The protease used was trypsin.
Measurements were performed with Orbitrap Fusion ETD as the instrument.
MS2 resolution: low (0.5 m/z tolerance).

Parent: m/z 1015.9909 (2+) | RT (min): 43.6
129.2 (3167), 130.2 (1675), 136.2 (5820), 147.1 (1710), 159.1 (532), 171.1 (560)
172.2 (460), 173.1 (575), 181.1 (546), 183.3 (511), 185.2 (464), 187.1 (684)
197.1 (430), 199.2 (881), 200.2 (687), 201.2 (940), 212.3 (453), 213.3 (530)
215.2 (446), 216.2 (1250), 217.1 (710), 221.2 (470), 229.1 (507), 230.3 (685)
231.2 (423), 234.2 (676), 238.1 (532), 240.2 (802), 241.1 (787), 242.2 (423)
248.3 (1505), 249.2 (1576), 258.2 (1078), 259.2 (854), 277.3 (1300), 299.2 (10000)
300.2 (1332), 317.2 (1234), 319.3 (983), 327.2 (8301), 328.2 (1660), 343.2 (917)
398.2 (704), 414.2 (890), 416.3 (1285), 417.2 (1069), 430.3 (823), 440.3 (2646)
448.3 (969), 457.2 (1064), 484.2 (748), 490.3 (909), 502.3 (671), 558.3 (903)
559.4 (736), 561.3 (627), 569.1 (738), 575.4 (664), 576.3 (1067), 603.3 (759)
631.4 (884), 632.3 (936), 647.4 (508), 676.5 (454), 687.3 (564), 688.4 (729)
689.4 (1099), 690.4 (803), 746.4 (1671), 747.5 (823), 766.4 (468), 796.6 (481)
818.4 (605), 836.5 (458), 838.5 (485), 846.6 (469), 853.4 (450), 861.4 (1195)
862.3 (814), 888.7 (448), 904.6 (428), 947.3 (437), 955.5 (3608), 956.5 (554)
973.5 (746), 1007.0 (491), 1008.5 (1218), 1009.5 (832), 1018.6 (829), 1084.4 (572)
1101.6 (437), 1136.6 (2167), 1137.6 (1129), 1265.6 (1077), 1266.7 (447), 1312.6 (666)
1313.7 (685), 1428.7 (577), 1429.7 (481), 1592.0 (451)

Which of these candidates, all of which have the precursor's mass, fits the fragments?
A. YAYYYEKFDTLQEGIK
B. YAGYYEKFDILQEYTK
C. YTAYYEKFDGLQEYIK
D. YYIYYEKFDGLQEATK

D - YYIYYEKFDGLQEATK. In terms of matched b and y ions, the counts are 6 for A, 7 for B, 2 for C and 19 for D.

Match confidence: 99%
Annotation: 129.2 y1-H2O; 147.1 y1; 248.3 y2; 299.2 a2; 319.3 y3; 327.2 b2; 430.3 y4-H2O; 440.3 b3; 448.3 y4; 558.3 y5-H2O; 575.4 a4; 576.3 y5; 603.3 b4; 689.4 y6; 746.4 y7; 747.5 y7 M+1; 766.4 b5; 796.6 y13²⁺; 861.4 y8; 862.3 y8 M+1; 1007.0 precursor-H2O²⁺; 1008.5 y9; 1009.5 y9 M+1; 1136.6 y10; 1137.6 y10 M+1; 1265.6 y11; 1266.7 y11 M+1; 1428.7 y12; 1429.7 y12 M+1